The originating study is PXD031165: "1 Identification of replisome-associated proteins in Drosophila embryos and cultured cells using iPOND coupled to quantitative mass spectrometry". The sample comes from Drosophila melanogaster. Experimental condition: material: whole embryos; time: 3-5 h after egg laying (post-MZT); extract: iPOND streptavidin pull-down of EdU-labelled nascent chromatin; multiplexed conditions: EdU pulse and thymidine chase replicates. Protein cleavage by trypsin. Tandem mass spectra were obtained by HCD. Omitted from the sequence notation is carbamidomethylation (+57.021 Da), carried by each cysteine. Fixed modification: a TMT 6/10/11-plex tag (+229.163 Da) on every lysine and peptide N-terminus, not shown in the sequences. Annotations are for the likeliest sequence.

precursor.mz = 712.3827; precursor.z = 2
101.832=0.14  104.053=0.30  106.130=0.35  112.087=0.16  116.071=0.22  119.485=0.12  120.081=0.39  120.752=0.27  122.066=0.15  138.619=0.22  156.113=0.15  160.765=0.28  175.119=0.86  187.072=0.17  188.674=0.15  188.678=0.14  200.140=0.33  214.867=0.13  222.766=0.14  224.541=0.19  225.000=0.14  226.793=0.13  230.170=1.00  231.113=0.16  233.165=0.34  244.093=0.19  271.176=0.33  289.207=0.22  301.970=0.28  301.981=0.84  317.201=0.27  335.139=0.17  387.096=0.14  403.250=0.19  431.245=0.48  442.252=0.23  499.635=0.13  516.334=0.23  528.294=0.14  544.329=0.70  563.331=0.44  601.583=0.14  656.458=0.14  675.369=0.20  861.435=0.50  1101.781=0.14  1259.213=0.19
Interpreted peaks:
  175.119 y1 +R
  563.331 y4 +QFI
  317.201 b1 +S
  431.245 b2 +N
  544.329 b3 +I
  675.369 b4 +M
  861.435 b6 +AD
  271.176 y2-NH3
  289.207 a1
  403.250 a2
  516.334 a3
  104.053 imm(M)
  112.087 imm(R-NH3)
  120.081 imm(F)
  230.170 intact tag
Interpretation: SNIMADQFIR, secure
Modifications: only the fixed ones
Chemical formula: C59[13C]4H103N16[15N]O18S
Calculated mass: 1422.7492 Da
Explained intensity: 48%
Bonds covered: 6 of 9
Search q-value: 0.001
Protein: COP9 signalosome complex subunit 2 (alien, Q94899)
Organism: Drosophila melanogaster
Observed mass: 1422.751 Da
Stretches of unproven order: A5-D6, Q7-I9